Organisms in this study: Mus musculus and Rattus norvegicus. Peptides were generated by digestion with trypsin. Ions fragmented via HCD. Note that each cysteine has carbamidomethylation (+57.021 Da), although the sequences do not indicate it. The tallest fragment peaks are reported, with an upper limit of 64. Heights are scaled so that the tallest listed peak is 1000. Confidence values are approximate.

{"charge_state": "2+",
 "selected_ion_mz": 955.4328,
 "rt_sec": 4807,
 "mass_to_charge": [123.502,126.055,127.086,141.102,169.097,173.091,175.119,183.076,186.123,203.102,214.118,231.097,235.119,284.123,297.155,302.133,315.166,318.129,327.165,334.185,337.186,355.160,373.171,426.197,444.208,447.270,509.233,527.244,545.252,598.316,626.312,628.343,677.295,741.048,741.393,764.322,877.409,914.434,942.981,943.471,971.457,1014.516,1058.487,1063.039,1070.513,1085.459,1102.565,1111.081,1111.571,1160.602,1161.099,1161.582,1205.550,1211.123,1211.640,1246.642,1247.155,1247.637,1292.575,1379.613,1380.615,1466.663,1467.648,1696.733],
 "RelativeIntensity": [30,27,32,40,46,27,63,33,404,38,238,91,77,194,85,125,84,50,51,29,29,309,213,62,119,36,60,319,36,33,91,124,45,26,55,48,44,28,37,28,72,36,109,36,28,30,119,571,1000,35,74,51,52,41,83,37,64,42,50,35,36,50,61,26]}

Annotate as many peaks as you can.
a2 = 186.123, b2 = 214.118, b3-H2O = 297.155, b3 = 315.166, internal TES = 318.129, internal PHV = 334.185, b4-H2O = 426.197, b4 = 444.208, internal PHVL = 447.270, y5 = 628.343, y8 = 914.434, y9 = 971.457, y10 = 1058.487, y11 = 1205.550, y14 = 1466.663, y14 13C = 1467.648, y16 = 1696.733

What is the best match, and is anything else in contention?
{"NVTESSSFSGGDNPHVLY": 0.99}